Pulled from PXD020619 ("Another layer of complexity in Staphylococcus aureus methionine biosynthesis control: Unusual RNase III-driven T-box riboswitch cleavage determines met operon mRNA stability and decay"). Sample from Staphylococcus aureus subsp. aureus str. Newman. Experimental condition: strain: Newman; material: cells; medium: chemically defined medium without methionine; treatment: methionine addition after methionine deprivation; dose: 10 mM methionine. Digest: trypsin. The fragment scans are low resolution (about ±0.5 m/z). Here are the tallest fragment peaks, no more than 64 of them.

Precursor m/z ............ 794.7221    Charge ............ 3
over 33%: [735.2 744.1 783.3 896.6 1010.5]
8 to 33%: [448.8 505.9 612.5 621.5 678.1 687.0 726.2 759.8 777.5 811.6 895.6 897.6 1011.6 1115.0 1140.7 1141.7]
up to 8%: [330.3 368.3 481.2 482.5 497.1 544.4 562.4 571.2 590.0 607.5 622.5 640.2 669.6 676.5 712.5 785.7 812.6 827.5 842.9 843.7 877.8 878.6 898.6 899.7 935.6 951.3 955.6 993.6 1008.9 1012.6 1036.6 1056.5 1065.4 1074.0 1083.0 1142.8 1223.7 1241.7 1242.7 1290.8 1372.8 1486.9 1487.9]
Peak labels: y8(2+) 448.8, y9(2+) 505.9, b13-H2O(2+) 612.5, b13(2+) 621.5, b14-H2O(2+) 678.1, b14(2+) 687.0, y6 712.5, b15-H2O(2+) 735.2, b15(2+) 744.1, y15-H2O(2+) 777.5, b8 811.6, b8+i 812.6, y8-H2O 878.6, y8 896.6, y8+i 897.6, b19(2+) 951.3, b10 955.6, y9-NH3 993.6, y9 1010.5, y9+i 1011.6, b22(2+) 1115.0, b12 1140.7, y10 1141.7, y10+i 1142.8, b13-H2O 1223.7, b13 1241.7, y11 1242.7, b14 1372.8, b15 1486.9, b15+i 1487.9
Peptide call: SMGATHIISGGQTMNPSTEDIVK(+8) (secure)
Mods: a heavy SILAC label on K23 | Precursor error: -0.1 ppm | Bonds covered: 9 of 22 | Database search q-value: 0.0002 | From protein: Uncharacterized protein SAV1226 (SAV1226, Q99UP2) | Location: 350-372 | Species: Staphylococcus aureus | Precursor neutral mass: 2381.144 Da